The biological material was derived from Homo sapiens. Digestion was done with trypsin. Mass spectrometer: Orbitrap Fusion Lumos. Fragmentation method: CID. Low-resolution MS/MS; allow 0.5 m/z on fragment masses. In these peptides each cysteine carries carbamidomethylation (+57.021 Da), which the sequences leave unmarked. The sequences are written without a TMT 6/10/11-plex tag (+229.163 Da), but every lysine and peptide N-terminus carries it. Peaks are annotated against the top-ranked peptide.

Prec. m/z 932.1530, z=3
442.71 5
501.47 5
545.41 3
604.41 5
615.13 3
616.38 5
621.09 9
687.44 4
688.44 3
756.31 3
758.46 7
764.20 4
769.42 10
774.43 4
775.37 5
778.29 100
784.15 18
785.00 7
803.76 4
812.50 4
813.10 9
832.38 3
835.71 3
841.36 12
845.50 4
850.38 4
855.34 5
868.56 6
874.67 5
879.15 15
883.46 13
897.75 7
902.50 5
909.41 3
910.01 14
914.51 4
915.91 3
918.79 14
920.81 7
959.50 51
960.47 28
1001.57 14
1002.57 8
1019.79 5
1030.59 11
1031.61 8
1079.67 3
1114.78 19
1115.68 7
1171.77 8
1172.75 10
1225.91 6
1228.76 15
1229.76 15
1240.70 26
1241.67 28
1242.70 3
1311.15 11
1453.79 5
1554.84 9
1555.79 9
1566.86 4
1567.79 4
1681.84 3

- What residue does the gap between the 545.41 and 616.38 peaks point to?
  The gap equals 70.97 and corresponds to alanine (A), which has a residue mass of 71.04.

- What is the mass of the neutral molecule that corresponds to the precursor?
  Mass (neutral) 2793.437 Da, computed as (m/z − 1.00728) × 3.

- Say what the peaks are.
  y5: 604.41
y8: 959.50
y9: 1030.59
y11: 1240.70
y11++: 621.09
y14: 1566.86
y14++: 784.15
y15++: 812.50
y16++: 841.36
y17++: 897.75
y25++: 1225.91
b3: 545.41
b4: 616.38
b5: 687.44
b6: 758.46
b7: 845.50
b8: 902.50
b9: 1001.57
b10: 1114.78
b11: 1171.77
b12: 1228.76
b14: 1453.79
b15: 1554.84
b15++: 778.29
b17++: 883.46
b18++: 918.79
b25++: 1311.15
y8 isotope: 960.47
b9 isotope: 1002.57
b10 isotope: 1115.68
b15 isotope: 1555.79
y14 isotope: 1567.79

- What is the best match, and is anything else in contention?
  * DSLAAASGVLGGPQTPLAPEEETQAR	99%

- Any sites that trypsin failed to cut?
  No missed cleavages.